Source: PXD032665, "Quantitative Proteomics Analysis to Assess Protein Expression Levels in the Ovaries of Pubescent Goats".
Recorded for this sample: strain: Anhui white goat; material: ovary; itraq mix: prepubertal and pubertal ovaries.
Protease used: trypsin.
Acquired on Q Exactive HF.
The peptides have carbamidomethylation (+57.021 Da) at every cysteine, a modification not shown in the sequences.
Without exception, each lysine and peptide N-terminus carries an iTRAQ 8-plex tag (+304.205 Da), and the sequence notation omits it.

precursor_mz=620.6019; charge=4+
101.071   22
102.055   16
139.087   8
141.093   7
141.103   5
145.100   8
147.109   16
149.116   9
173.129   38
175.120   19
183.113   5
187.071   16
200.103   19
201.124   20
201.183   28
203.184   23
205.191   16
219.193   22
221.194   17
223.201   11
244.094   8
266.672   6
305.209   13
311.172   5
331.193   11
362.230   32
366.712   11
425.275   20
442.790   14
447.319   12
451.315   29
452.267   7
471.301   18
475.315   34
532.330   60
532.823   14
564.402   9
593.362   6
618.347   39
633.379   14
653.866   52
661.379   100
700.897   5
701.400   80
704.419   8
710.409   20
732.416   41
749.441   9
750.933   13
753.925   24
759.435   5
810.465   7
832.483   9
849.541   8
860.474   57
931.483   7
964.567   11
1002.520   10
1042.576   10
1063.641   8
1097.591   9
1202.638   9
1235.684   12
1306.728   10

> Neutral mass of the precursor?
The m/z less the proton mass (1.00728), all multiplied by 4, is 2478.378 Da.

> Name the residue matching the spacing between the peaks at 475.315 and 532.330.
The step is 57.015; glycine (G) has residue mass 57.021 and matches it.

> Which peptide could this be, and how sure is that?
1) GLGEAQLSLAGDVDELKR [confident]

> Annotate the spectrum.
- Imm-Q, 101.071
- Imm-E, 102.055
- int LS-CO, 173.129
- y1, 175.120
- int LS-H2O, 183.113
- int GE, 187.071
- int AQ, 200.103
- int LS, 201.124
- int AGD, 244.094
- cleaved tag, 305.209
- b1, 362.230
- y4++, 425.275
- a2, 447.319
- b2, 475.315
- b3, 532.330
- y8++, 618.347
- y9++, 653.866
- b4, 661.379
- y10-H2O++, 701.400
- a5, 704.419
- y10++, 710.409
- b5, 732.416
- y11++, 753.925
- y12++, 810.465
- a6, 832.483
- y4, 849.541
- b6, 860.474
- y5, 964.567
- b8-H2O, 1042.576
- y6, 1063.641
- y8, 1235.684
- y9, 1306.728

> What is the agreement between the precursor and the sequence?
The mass error is -4.8 ppm, as the calculated m/z is 620.6049.

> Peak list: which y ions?
y1, y4, y5, y6, y8, y9, y10, y11 and y12.

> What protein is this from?
Cytoskeleton associated protein 4 (CKAP4, A0A452FAH1), residues 464 to 481.

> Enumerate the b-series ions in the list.
b1, b2, b3, b4, b5 and b6.